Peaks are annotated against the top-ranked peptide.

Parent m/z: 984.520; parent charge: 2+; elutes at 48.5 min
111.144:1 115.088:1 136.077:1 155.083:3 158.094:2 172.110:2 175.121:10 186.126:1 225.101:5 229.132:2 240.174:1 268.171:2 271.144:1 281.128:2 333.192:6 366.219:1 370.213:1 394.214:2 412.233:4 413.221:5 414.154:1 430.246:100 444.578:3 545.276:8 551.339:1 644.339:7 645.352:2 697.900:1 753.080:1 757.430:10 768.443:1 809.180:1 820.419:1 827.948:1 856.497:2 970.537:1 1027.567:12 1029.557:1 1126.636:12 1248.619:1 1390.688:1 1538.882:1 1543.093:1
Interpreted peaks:
y1 +R 175.12
y3 +SA 333.19
y4 +P 430.25
y5 +D 545.28
y6 +V 644.34
y7 +L 757.43
y8 +V 856.50
y9 +N 970.54
y10 +G 1027.57
y11 +V 1126.64
y1-NH3 158.09
y2-NH3 229.13
y4-H2O 412.23
y4-NH3 413.22
internal-GP 155.08
internal-PGI 268.17
internal-VGN 271.14
internal-VGNV 370.21
Best match: RLC(+57.02)SGPGIVGNVLVDPSAR at M+1, 0.90
Chemical formula: C83H143N27O26S
Theoretical neutral mass: 1966.0418 Da
Cleavages seen: 10 of 18
Protein match: Mannose-1-phosphate guanylyltransferase catalytic subunit beta (GMPPB, Q9Y5P6)
Residues: 243-261
Measured neutral mass: 1967.025 Da (M+1 peak)
Stretches of unproven order: R1-I8, S17-A18

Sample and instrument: The material is from Homo sapiens. Fragmentation was done with HCD.